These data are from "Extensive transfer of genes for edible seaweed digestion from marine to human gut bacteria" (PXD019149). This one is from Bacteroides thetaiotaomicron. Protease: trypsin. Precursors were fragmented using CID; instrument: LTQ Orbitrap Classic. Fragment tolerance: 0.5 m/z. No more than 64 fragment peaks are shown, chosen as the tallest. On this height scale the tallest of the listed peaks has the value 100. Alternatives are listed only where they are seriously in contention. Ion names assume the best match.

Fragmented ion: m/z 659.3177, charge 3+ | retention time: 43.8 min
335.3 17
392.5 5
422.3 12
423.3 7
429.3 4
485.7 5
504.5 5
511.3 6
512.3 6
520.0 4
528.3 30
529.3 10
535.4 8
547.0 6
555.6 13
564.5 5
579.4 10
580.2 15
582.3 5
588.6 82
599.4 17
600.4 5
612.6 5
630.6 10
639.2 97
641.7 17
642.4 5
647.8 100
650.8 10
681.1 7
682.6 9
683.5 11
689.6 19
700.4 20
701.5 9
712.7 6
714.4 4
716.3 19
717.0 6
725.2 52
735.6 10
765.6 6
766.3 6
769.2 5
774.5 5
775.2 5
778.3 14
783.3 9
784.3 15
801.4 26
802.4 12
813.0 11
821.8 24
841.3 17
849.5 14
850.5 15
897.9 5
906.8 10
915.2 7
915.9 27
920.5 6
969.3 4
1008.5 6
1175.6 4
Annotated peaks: 335.3 is y3, 422.3 is y4, 535.4 is y5, 735.6 is y7, 849.5 is y8, 920.5 is y9, 504.5 is y10(2+), 1175.6 is y12, 588.6 is y12(2+), 639.2 is y13(2+), 689.6 is y14(2+), 725.2 is y15(2+), 774.5 is y16(2+), 429.3 is b4, 528.3 is b5, 599.4 is b6, 700.4 is b7, 801.4 is b8, 564.5 is b12(2+), 778.3 is b16(2+), 821.8 is b17(2+), 579.4 is y12-H2O(2+), 511.3 is b5-NH3, 582.3 is b6-NH3, 784.3 is b8-NH3, 520.0 is b11-H2O(2+), 555.6 is b12-H2O(2+), 647.8 is b14-H2O(2+), 529.3 is b5 iso1, 600.4 is b6 iso1, 701.5 is b7 iso1, 802.4 is b8 iso1
Interpretation: ADNQVATTPASANAELSGMK
Confidence in the match: 99%
PTMs: none
Precursor error: -0.2 ppm
Explained intensity: 70%
Backbone bonds with an ion: 12 of 19
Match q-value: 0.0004
Stretches of unproven order: A1-Q4, P9-A10, A14-E15, G18-K20